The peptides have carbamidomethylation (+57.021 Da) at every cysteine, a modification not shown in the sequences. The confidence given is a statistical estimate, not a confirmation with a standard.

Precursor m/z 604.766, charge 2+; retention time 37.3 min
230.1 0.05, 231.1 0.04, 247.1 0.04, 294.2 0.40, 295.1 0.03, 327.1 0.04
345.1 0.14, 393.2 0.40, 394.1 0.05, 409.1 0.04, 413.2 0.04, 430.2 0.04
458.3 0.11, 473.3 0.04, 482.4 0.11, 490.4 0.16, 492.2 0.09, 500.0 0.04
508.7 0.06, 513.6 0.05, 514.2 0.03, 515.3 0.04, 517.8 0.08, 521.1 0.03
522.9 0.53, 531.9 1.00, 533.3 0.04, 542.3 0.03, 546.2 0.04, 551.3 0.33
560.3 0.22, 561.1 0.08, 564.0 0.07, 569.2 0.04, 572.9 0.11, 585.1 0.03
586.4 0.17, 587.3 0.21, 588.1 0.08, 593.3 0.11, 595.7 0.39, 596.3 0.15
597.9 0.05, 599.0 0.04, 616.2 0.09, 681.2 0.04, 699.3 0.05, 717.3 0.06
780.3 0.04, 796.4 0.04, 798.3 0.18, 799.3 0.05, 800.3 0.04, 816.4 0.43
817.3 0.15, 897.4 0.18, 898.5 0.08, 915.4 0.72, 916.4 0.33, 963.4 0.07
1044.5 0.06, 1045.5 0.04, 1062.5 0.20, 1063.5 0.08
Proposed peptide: EHGYETVVM[+15.9949]GA 99%
PTMs: oxidation on M9
Formula: C51H77N13O19S
Calculated monoisotopic mass: 1207.5179 Da
Bond coverage: 6 of 10
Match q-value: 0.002
Organism: Escherichia coli
Termini: one end was not made by the enzyme
Residues whose order the peaks leave open: E1-E5
Peak identities: 294.2 [y3 +M[+15.9949]GA]; 393.2 [y4 +V]; 492.2 [y5 +V]; 593.3 [y6 +T]; 616.2 [b5]; 717.3 [b6 +T]; 816.4 [b7 +V]; 915.4 [b8 +V]; 458.3 [b8^2]; 1062.5 [b9 +M[+15.9949]]; 531.9 [b9^2]; 560.3 [b10^2 +G]; 699.3 [b6-H2O]; 798.3 [b7-H2O]; 897.4 [b8-H2O]; 1044.5 [b9-H2O]; 595.7 [prec-H2O^2]; 394.1 [y4 13C]; 799.3 [b7-H2O 13C]; 817.3 [b7 13C]; 898.5 [b8-H2O 13C]; 916.4 [b8 13C]; 1045.5 [b9-H2O 13C]; 1063.5 [b9 13C]

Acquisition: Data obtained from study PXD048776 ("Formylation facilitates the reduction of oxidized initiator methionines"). The sample originates from Escherichia coli. Recorded for this sample: method: C18 nanoLC, Orbitrap Fusion Lumos, positive mode, DDA CID. Digestion protease: trypsin. MS2 fragmentation method: CID. Fragments were measured at unit resolution, so match them within 0.5 m/z.